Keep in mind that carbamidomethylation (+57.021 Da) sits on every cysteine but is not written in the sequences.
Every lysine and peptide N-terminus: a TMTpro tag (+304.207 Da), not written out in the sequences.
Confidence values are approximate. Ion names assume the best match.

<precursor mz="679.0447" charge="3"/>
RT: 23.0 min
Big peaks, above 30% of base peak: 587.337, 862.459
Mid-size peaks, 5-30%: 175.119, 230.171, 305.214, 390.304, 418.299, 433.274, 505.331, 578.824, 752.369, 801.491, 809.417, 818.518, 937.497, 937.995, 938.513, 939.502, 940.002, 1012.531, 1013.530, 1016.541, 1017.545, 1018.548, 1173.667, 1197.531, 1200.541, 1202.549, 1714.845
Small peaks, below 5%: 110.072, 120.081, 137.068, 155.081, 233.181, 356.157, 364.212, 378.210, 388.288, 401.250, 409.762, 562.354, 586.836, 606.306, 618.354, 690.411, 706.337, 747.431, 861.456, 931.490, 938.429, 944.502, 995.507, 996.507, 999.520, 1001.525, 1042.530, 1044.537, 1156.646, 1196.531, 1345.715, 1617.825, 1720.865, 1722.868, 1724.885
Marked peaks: 587.337 -> y8++, 862.459 -> b6, 1173.667 -> y8, 418.299 -> b1, 1016.541 -> b8, 175.119 -> y1, 305.214 -> tag ion, 505.331 -> b2, 390.304 -> a1, 818.518 -> y4, 578.824 -> y8-NH3++, 809.417 -> y13++, 801.491 -> y4-NH3, 690.411 -> b4, 356.157 -> int(PGSN), 562.354 -> b3, 409.762 -> y4++, 747.431 -> b5, 401.250 -> y4-NH3++, 1617.825 -> y13, 1156.646 -> y8-NH3, 1345.715 -> y10, 155.081 -> int(PG)
Ranking: {"LSGQGDPGSNPNKR": "near certain, 99%"}
PTMs: only the fixed ones | Mass error: +0.9 ppm | Matched intensity: 56% | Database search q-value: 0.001 | Source protein: Heterogeneous nuclear ribonucleoprotein L (HNRNPL, P14866) | Position in protein: 290-303 | Organism: Homo sapiens | Neutral mass: 2034.112 Da | Peptide ends: one end was not made by the enzyme

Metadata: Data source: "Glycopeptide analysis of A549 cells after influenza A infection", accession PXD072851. The sample: organism: Homo sapiens; influenza A virus; strain: A549; material: cells; fraction: F14. Digestion protease: trypsin. Tandem mass spectra were obtained by HCD.